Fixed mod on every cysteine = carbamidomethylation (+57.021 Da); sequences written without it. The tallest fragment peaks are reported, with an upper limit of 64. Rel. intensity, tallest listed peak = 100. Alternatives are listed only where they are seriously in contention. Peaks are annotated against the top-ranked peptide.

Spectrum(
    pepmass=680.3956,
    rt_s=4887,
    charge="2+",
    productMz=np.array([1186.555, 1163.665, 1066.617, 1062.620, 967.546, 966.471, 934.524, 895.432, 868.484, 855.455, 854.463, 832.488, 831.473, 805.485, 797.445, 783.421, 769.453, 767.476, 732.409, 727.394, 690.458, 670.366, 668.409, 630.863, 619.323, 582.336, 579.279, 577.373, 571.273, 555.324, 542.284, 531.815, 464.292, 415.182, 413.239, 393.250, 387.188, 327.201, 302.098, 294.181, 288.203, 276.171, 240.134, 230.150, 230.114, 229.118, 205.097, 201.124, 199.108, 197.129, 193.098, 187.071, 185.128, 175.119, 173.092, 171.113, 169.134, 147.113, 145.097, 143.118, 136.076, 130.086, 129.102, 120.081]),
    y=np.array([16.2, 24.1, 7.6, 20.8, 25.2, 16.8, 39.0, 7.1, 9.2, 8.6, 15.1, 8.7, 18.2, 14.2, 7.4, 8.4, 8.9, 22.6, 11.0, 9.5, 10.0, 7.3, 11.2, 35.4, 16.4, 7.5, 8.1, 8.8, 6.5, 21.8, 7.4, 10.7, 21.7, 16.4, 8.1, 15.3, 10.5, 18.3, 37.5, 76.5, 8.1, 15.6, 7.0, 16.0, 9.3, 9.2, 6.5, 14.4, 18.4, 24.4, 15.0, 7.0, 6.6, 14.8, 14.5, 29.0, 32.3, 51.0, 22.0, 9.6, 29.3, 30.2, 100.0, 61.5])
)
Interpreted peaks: 147.11 = y1, 294.18 = y2, 393.25 = y3, 464.29 = y4, 577.37 = y5, 690.46 = y6, 805.49 = y7, 934.52 = y8, 1062.62 = y9, 531.82 = y9 2+, 1163.67 = y10, 582.34 = y10 2+, 630.86 = y11 2+, 197.13 = b2, 783.42 = b7, 967.55 = b9, 1066.62 = b10, 129.10 = y1-H2O, 130.09 = y1-NH3, 276.17 = y2-H2O, 169.13 = a2, 143.12 = internal-AV-CO, 171.11 = internal-AV, 185.13 = internal-IA, 199.11 = internal-PT, 201.12 = internal-DL-CO, 229.12 = internal-DL, 230.15 = internal-TK, 327.20 = internal-PTK, 413.24 = internal-DLIA, 571.27 = internal-PTKED, 120.08 = Imm-F
Possible sequences:
#1 VPTKEDLIAVFK: 0.99
Modifications: none; Formula: C64H106N14O18; Monoisotopic mass: 1358.7810 Da; Cleavages seen: 11 of 11; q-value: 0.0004; Residues the ladder does not order: none

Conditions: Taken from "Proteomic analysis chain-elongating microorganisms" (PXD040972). Digestion: trypsin. Measured on Q Exactive (HCD).